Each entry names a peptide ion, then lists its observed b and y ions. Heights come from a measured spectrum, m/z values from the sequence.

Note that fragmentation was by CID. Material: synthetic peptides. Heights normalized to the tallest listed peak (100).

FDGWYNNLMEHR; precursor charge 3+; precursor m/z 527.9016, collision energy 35
> m=175.119;h=1 y1+
> m=263.103;h=11 b2+
> m=286.634;h=1 y4++
> m=312.178;h=1 y2+
> m=320.124;h=2 b3+
> m=343.176;h=1 y5++
> m=400.198;h=2 y6++
> m=441.220;h=3 y3+
> m=457.219;h=6 y7++
> m=506.203;h=5 b4+
> m=538.751;h=27 y8++
> m=572.261;h=6 y4+
> m=660.301;h=100 y10++
> m=685.345;h=1 y5+
> m=704.293;h=1 b11++
> m=717.815;h=23 y11++
> m=783.310;h=1 b6+
> m=799.388;h=1 y6+
> m=897.353;h=2 b7+
> m=913.431;h=1 y7+
> m=1010.437;h=1 b8+
> m=1076.494;h=1 y8+
> m=1141.477;h=1 b9+

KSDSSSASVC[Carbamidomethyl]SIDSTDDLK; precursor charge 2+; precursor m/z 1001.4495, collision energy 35
> m=331.161;h=7 b3+
> m=375.224;h=16 y3+
> m=418.193;h=5 b4+
> m=425.201;h=1 b9++
> m=490.251;h=11 y4+
> m=497.240;h=4 y9++
> m=505.216;h=6 b10++
> m=505.225;h=6 b5+
> m=548.732;h=2 b11++
> m=577.256;h=3 y10++
> m=591.298;h=9 y5+
> m=592.257;h=12 b6+
> m=605.274;h=1 b12++
> m=663.294;h=20 b7+
> m=670.306;h=8 y12++
> m=678.330;h=100 y6+
> m=749.341;h=16 y14++
> m=750.326;h=15 b8+
> m=793.357;h=54 y7+
> m=814.341;h=9 b16++
> m=849.395;h=40 b9+
> m=871.855;h=9 b17++
> m=893.886;h=6 y17++
> m=906.441;h=18 y8+
> m=928.397;h=22 b18++
> m=937.402;h=60 y18++
> m=993.474;h=68 y9+
> m=1009.425;h=7 b10+
> m=1096.458;h=8 b11+
> m=1153.504;h=74 y10+
> m=1209.542;h=36 b12+
> m=1252.573;h=29 y11+
> m=1324.568;h=76 b13+
> m=1339.605;h=50 y12+
> m=1410.642;h=24 y13+
> m=1411.601;h=25 b14+
> m=1497.674;h=15 y14+
> m=1512.648;h=7 b15+
> m=1584.706;h=8 y15+
> m=1627.675;h=17 b16+
> m=1671.738;h=19 y16+
> m=1742.702;h=54 b17+
> m=1786.765;h=4 y17+
> m=1855.786;h=10 b18+
> m=1873.797;h=12 y18+

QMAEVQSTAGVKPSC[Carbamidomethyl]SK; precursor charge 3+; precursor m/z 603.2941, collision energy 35
> m=234.145;h=1 y2+
> m=241.107;h=1 y4++
> m=260.106;h=3 b2+
> m=289.634;h=1 y5++
> m=331.143;h=2 b3+
> m=353.681;h=4 y6++
> m=394.175;h=1 y3+
> m=403.215;h=1 y7++
> m=431.726;h=4 y8++
> m=460.186;h=1 b4+
> m=467.245;h=3 y9++
> m=481.208;h=1 y4+
> m=517.769;h=8 y10++
> m=559.254;h=4 b5+
> m=561.285;h=34 y11++
> m=578.260;h=10 y5+
> m=625.314;h=71 y12++
> m=664.337;h=1 b13++
> m=674.848;h=100 y13++
> m=687.313;h=1 b6+
> m=706.355;h=3 y6+
> m=707.853;h=2 b14++
> m=739.369;h=25 y14++
> m=774.345;h=1 b7+
> m=774.888;h=54 y15++
> m=787.869;h=1 b15++
> m=805.424;h=2 y7+
> m=831.385;h=4 b16++
> m=840.408;h=4 y16++
> m=862.445;h=3 y8+
> m=875.393;h=1 b8+
> m=933.482;h=2 y9+
> m=946.430;h=1 b9+
> m=1003.451;h=1 b10+
> m=1034.530;h=1 y10+
> m=1102.520;h=1 b11+
> m=1121.562;h=1 y11+